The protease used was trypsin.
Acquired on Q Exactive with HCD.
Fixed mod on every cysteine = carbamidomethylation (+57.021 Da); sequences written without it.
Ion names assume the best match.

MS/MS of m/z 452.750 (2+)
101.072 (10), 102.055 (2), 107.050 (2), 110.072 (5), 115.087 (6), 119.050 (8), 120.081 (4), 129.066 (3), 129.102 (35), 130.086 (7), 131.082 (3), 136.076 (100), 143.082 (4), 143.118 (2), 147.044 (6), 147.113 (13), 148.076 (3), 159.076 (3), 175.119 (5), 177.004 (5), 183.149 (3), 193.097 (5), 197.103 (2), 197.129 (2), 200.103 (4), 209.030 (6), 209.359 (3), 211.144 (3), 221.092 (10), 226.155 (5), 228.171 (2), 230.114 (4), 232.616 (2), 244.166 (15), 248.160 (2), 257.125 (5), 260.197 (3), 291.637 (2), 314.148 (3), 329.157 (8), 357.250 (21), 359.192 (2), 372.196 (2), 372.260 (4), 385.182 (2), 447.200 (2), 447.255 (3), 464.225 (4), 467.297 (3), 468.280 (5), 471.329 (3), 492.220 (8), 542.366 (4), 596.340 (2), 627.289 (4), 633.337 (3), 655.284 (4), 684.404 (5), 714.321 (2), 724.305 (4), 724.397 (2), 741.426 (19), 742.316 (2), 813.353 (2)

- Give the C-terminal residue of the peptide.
  That is lysine (K).

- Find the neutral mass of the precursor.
  903.485 Da, obtained as 2 × (m/z − 1.00728).

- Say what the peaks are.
  136.08,immonium Y
129.10,y1-H2O
357.25,y3
741.43,y7
147.11,y1
221.09,b2
101.07,immonium Q
130.09,y1-NH3
257.13,int(QQ)
193.10,a2
468.28,y4-NH3
684.40,y6
627.29,b6-H2O
200.10,int(AQ)
183.15,int(PL-CO)
129.07,int(GA)
467.30,y4-H2O
211.14,int(PL)
260.20,y2
596.34,y5-NH3
724.40,y7-NH3
385.18,int(GAQQ)

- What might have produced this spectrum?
  YGAQQPLK (confidence 99%)

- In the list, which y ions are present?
  y1, y2, y3, y6 and y7.

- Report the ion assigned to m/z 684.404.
  m/z 684.404 is due to y6, that is, the last 6 residues (AQQPLK), charge 1+.

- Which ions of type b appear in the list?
  b2.

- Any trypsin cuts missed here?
  No missed sites.